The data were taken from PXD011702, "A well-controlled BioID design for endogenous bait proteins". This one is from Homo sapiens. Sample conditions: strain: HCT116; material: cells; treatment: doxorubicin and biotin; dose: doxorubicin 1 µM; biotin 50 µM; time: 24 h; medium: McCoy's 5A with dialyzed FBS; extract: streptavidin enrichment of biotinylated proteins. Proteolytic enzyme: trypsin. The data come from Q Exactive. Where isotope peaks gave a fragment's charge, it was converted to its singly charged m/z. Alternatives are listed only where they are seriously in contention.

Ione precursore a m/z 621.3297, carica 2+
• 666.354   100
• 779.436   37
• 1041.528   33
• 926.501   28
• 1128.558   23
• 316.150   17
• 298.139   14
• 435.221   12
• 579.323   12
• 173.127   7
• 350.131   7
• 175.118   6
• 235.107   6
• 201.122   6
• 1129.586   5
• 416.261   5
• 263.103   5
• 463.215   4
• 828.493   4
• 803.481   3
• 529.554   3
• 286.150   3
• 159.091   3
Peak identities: 175.118 y1 +R; 416.261 y3 +LQ; 579.323 y4 +Y; 666.354 y5 +S; 779.436 y6 +I; 926.501 y7 +F; 1041.528 y8 +D; 1128.558 y9 +S; 201.122 b2 +LS; 316.150 b3 +D; 463.215 b4 +F; 286.150 y2-NH3; 298.139 b3-H2O; 173.127 a2; 435.221 a4; 235.107 internal DF-CO; 263.103 internal DF; 350.131 internal SDF
Shortlist:
* LSDFISYLQR	0.99
Elemental formula: C57H88N14O17
Explained intensity: 95%
Protein's organism: Homo sapiens
Order taken from the database: L8-Q9